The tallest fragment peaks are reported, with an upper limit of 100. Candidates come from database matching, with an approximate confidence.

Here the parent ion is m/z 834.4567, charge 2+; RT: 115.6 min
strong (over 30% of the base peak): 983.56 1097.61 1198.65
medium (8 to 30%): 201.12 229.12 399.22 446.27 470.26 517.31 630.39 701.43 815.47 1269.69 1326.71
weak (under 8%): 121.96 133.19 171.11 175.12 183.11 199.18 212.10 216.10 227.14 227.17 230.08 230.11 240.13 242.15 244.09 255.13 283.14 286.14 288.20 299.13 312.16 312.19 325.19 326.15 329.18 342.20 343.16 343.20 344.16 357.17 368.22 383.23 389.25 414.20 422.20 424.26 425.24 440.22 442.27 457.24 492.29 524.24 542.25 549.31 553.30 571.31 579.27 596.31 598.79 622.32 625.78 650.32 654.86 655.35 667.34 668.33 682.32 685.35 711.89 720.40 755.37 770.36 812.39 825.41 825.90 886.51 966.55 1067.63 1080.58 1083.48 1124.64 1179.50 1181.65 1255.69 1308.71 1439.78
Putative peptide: DLLGATNPANALAGTLR - 0.99
Chemical formula: C71H122N22O24
Calculated mass: 1666.9002 Da
Error: -0.8 ppm
Share of listed intensity explained: 79%
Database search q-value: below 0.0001
Species: Escherichia coli
Observed mass: 1666.899 Da
Order taken from the database: D1-L2
Peak annotations: y1 at 175.12 | y2 at 288.20 | y3 at 389.25 | y4 at 446.27 | y5 at 517.31 | y6 at 630.39 | y7 at 701.43 | y8 at 815.47 | y9 at 886.51 | y10 at 983.56 | y10²⁺ at 492.29 | y11 at 1097.61 | y11²⁺ at 549.31 | y12 at 1198.65 | y13 at 1269.69 | y14 at 1326.71 | y15 at 1439.78 | y15²⁺ at 720.40 | b2 at 229.12 | b3 at 342.20 | b4 at 399.22 | b5 at 470.26 | b6 at 571.31 | b7 at 685.35 | y10-NH3 at 966.55 | y11-NH3 at 1080.58 | y14-H2O at 1308.71 | y14-H2O²⁺ at 654.86 | y14-NH3²⁺ at 655.35 | y15-NH3²⁺ at 711.89 | b6-H2O at 553.30 | b7-H2O at 667.34 | b7-NH3 at 668.33 | a2 at 201.12 | a5 at 442.27 | int LG at 171.11 | int LL-CO at 199.18 | int NP at 212.10 | int TN at 216.10 | int LL at 227.17 | int GAT at 230.11 | int LGA at 242.15 | int NPA at 283.14 | int LGAT at 343.20 | int GATN at 344.16

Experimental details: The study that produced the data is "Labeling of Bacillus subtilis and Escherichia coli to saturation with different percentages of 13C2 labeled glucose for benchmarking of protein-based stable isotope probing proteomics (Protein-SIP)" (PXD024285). The study's record names Escherichia coli and Bacillus subtilis subsp. subtilis 6051-HGW. Sample details: strain: K12; material: cells; medium: M9 minimal medium with glucose; treatment: glucose-2-13C labeling; dose: 0% 13C2 glucose (natural abundance). The proteins had been digested by trypsin. Acquisition details: instrument Q Exactive Plus, fragmentation HCD.